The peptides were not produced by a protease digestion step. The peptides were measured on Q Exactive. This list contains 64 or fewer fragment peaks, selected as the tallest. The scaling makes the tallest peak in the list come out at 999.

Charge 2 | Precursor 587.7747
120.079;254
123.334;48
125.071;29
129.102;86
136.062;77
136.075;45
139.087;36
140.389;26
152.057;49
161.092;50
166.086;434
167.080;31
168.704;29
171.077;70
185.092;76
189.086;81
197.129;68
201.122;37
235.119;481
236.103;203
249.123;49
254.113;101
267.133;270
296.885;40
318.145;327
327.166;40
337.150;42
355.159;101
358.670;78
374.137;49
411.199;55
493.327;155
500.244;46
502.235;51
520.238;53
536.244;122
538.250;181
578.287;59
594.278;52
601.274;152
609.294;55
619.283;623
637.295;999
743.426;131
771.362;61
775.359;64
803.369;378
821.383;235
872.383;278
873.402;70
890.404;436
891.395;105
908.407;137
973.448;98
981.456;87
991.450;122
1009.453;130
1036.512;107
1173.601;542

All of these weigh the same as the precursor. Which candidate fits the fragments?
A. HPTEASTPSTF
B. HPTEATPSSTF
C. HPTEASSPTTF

The answer is B. A count of matched b and y ions gives 8 for A, 10 for B and 6 for C.

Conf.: high
Fragment ions: F immonium = 120.079; internal ST-CO = 161.092; y1 = 166.086; internal PS-H2O = 167.080; internal ST-H2O = 171.077; internal PS = 185.092; internal ST = 189.086; b2 = 235.119; y2-H2O = 249.123; y2 = 267.133; b7-H2O++ = 358.670; b8++ = 411.199; y5-H2O = 520.238; b5 = 536.244; y5 = 538.250; b6-H2O = 619.283; b6 = 637.295; b8-H2O = 803.369; b8 = 821.383; b9-H2O = 890.404; b9 = 908.407; b10-H2O = 991.450; b10 = 1009.453